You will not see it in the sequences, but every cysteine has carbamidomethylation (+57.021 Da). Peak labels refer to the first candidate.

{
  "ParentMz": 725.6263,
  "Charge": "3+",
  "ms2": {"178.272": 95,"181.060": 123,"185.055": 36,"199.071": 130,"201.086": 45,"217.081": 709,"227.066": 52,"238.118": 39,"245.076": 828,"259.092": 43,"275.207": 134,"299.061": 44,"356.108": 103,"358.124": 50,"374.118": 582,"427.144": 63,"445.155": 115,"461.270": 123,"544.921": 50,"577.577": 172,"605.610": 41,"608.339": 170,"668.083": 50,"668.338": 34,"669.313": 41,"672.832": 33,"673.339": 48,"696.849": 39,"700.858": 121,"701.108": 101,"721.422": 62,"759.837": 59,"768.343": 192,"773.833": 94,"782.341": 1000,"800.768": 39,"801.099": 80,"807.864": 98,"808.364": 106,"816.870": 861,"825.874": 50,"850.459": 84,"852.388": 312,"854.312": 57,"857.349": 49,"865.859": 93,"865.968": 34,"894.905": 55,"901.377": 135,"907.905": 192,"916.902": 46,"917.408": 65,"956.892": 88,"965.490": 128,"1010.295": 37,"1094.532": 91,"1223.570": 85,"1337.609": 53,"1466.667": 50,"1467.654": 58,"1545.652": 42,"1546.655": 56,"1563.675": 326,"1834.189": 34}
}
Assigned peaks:
ion	m/z
int(EA)	201.086
a2+	217.081
b2-H2O+	227.066
b2+	245.076
int(EE)	259.092
y2+	275.207
b3-H2O+	356.108
b3+	374.118
b4-H2O+	427.144
b4+	445.155
y4+	461.270
y5+	608.339
y11++	669.313
y6+	721.422
y13-H3PO4++	768.343
y14-H3PO4++	816.870
y7+	850.459
y15-H3PO4++	852.388
b8-H3PO4+	854.312
y14-NH3++	857.349
y14++	865.859
y15++	901.377
y16-H3PO4++	916.902
y16-H3PO4++ iso1	917.408
y16-H2O++	956.892
y8+	965.490
y9+	1094.532
y10+	1223.570
y11+	1337.609
y12+	1466.667
y12+ iso1	1467.654
Top hit: DEEAPS[Phospho]ENEEDELFGEKK
Probability correct: 99%
Calculated monoisotopic mass: 2173.8576 Da; Precursor error: -0.3 ppm; Intensity explained: 61%; Precursor neutral mass: 2173.857 Da

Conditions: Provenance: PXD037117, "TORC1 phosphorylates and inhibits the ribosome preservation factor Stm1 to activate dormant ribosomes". The study covers Saccharomyces cerevisiae and Homo sapiens. Conditions of this sample: extract: phosphopeptides (Fe(III)-IMAC enrichment). The experiment used Orbitrap Fusion Lumos as its mass spectrometer.